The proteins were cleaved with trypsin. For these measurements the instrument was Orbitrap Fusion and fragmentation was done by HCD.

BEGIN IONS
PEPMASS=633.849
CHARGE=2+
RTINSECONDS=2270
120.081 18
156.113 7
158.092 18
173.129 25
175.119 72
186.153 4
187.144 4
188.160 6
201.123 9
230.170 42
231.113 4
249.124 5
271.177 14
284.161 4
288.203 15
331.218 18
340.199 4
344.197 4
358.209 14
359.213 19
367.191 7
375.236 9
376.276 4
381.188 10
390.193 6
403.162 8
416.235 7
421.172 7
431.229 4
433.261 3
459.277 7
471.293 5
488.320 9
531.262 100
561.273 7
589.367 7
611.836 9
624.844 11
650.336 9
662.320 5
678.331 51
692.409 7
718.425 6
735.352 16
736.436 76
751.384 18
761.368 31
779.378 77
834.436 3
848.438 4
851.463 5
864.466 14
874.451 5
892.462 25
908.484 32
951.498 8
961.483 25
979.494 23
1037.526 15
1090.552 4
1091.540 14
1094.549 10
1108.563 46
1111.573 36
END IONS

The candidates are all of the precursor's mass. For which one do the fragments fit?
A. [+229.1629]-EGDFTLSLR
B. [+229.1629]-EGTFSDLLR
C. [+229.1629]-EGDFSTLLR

Which one? A, [+229.1629]-EGDFTLSLR. Matched b and y ion counts: 15 for A, 8 for B and 11 for C.

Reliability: almost certain, 99%
Assigned peaks:
| m/z | ion |
|---|---|
| 175.119 | y1 |
| 288.203 | y2 |
| 375.236 | y3 |
| 488.320 | y4 |
| 589.367 | y5 |
| 736.436 | y6 |
| 851.463 | y7 |
| 908.484 | y8 |
| 359.213 | b1 |
| 416.235 | b2 |
| 531.262 | b3 |
| 678.331 | b4 |
| 779.378 | b5 |
| 892.462 | b6 |
| 979.494 | b7 |
| 158.092 | y1-NH3 |
| 271.177 | y2-NH3 |
| 358.209 | y3-NH3 |
| 471.293 | y4-NH3 |
| 718.425 | y6-H2O |
| 834.436 | y7-NH3 |
| 761.368 | b5-H2O |
| 874.451 | b6-H2O |
| 961.483 | b7-H2O |
| 331.218 | a1 |
| 650.336 | a4 |
| 751.384 | a5 |
| 864.466 | a6 |
| 951.498 | a7 |
| 624.844 | precursor-H2O^2+ |
| 173.129 | LS-CO internal |
| 201.123 | LS internal |
| 231.113 | FT-H2O internal |
| 249.124 | FT internal |
| 421.172 | GDFT internal |
| 120.081 | imm(F) |
| 230.170 | intact tag |